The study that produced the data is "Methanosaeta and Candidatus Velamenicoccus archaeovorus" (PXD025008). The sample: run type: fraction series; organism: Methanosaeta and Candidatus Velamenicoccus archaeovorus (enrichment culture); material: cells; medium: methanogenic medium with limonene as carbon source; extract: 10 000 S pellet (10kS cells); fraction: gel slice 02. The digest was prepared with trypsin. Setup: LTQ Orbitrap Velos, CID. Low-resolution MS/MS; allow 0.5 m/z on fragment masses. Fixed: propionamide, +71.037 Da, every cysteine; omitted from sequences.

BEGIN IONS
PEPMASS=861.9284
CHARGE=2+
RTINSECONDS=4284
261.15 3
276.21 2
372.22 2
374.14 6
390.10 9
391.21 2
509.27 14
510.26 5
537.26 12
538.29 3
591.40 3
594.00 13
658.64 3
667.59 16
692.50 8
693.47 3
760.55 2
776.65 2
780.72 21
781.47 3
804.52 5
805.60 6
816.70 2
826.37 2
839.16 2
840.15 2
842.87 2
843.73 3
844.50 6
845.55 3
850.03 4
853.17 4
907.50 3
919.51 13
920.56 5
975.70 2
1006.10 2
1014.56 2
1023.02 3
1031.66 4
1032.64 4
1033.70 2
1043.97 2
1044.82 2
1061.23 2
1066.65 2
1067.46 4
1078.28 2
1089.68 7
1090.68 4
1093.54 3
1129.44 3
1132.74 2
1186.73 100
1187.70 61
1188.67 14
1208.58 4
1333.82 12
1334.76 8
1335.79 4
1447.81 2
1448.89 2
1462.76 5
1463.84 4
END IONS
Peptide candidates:
#1 YPEFPGLNLTWETR 99%
Modified residues: none | Elemental formula: C81H115N19O23 | Precursor error: +0.5 ppm | Share of listed intensity explained: 79% | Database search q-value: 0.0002
Fragment assignments: 261.15 b2, 276.21 y2, 372.22 b3-18, 390.10 b3, 391.21 b3+i, 509.27 a4, 537.26 b4, 538.29 b4+i, 591.40 y4, 594.00 y10(2+), 667.59 y11(2+), 692.50 y5, 693.47 y5+i, 780.72 y13(2+), 804.52 b7, 805.60 y6, 853.17 parent-18(2+), 919.51 y7, 920.56 y7+i, 1031.66 b9, 1032.64 y8, 1033.70 y8+i, 1089.68 y9, 1090.68 y9+i, 1132.74 b10, 1186.73 y10, 1187.70 y10+i, 1333.82 y11, 1334.76 y11+i, 1447.81 b12, 1448.89 b12+i, 1462.76 y12, 1463.84 y12+i